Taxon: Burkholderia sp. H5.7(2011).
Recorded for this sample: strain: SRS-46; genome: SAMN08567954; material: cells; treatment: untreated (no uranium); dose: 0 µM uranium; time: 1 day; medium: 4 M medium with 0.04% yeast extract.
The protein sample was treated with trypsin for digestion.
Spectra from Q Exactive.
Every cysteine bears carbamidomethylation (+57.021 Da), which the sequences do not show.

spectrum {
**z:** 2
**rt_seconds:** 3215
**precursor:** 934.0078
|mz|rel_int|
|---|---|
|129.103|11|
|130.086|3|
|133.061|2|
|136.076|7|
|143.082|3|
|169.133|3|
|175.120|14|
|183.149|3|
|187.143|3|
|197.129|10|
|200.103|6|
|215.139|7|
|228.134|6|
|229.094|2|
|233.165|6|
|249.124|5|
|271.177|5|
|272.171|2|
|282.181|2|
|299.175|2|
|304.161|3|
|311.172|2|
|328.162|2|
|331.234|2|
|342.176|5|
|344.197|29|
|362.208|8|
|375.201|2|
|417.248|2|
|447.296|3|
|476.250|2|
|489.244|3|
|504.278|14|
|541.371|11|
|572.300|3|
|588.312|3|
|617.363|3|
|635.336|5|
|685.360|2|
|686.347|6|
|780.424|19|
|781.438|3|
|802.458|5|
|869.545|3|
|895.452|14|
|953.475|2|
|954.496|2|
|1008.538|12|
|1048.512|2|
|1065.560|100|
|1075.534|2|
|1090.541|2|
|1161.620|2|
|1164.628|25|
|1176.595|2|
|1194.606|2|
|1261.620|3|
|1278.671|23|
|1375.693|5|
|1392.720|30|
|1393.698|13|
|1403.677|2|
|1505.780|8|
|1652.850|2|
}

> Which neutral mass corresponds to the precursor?
By the relation M = (m/z − 1.00728) × 2, M is 1866.001 Da.

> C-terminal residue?
R (arginine).

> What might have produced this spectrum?
1. LTFLNNVGLDYLSLER (confidence 99%)

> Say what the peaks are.
1065.560 is y_9 | 1392.720 is y_12 | 344.197 is b_3-H2O | 1164.628 is y_10 | 1278.671 is y_11 | 780.424 is y_6 | 895.452 is y_7 | 504.278 is y_4 | 175.120 is y_1 | 1008.538 is y_8 | 197.129 is b_2-H2O | 362.208 is b_3 | 1505.780 is y_13 | 215.139 is b_2 | 136.076 is Y immonium | 228.134 is internal LN | 686.347 is b_6-NH3 | 1375.693 is y_12-NH3 | 249.124 is internal TF | 342.176 is internal LNN | 802.458 is b_7 | 617.363 is y_5 | 572.300 is b_5-NH3 | 187.143 is a_2 | 304.161 is y_2 | 489.244 is internal FLNN | 476.250 is internal TFLN | 417.248 is y_3 | 685.360 is b_6-H2O | 375.201 is internal FLN | 229.094 is internal NN | 1652.850 is y_14 | 328.162 is internal NNV